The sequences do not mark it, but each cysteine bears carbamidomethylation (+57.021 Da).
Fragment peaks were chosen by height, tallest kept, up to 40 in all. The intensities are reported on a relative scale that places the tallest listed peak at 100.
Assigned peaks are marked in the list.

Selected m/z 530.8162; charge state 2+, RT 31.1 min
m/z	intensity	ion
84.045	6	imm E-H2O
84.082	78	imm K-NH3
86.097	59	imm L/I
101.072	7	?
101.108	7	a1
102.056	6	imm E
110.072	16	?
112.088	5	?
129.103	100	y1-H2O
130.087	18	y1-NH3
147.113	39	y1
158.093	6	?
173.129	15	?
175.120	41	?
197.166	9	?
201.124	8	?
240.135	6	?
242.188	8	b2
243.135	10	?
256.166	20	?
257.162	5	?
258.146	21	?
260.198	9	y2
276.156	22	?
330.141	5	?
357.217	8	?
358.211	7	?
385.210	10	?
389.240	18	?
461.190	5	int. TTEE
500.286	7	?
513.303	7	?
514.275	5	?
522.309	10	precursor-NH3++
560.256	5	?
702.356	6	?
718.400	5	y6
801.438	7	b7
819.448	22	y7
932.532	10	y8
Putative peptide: KLTTEEVIK (very high)
Calculated mass: 1059.6176 Da
Error: +0.3 ppm
Cleavages seen: 5 of 8
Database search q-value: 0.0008
From protein: Protein phosphatase 1G (PPM1G, O15355)
Position in protein: 104-112
Measured neutral mass: 1059.618 Da
Order taken from the database: T4-V7

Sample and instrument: Sample: Homo sapiens. Sample details: time: 3 h; method: label-free. Protein digestion was performed with trypsin. The technique used to fragment the peptides was HCD.